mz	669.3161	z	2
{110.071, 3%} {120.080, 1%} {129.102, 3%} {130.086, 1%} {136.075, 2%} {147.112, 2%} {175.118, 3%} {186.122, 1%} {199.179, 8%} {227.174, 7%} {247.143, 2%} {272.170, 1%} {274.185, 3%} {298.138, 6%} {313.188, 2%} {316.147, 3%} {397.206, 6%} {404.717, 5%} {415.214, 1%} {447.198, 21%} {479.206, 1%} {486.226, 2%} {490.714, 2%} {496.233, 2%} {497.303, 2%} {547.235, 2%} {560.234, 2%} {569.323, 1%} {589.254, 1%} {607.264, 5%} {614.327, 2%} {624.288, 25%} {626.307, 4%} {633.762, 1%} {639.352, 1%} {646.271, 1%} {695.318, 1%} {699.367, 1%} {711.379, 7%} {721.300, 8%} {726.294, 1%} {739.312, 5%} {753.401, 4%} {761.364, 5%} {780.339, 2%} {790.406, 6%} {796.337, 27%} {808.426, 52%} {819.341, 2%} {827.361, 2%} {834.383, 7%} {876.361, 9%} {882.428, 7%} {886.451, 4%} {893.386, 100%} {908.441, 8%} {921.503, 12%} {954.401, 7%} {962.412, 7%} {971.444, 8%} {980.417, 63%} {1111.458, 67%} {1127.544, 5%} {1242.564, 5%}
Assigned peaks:
mz,ion
175.118,y1 +R
496.233,y3 +C(pam)F
624.288,y4 +Q
739.312,y5 +D
796.337,y6 +G
893.386,y7 +P
447.198,y7++
980.417,y8 +S
490.714,y8++
1111.458,y9 +M
227.174,b2 +LL
479.206,y3-NH3
607.264,y4-NH3
721.300,y5-H2O
876.361,y7-NH3
962.412,y8-H2O
199.179,a2
120.080,imm. F
Peptide call: LLMSPGDQC(pam)FR, 0.75
Measured neutral mass: 1336.618 Da

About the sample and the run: Species sampled: Polytomella sp. SAG 198.80. Conditions of this sample: strain: SAG 198.80; material: cells; medium: HAP medium with acetate (1 gC/L); time: exponential growth phase. enzyme=trypsin. Acquisition instrument: Q Exactive HF.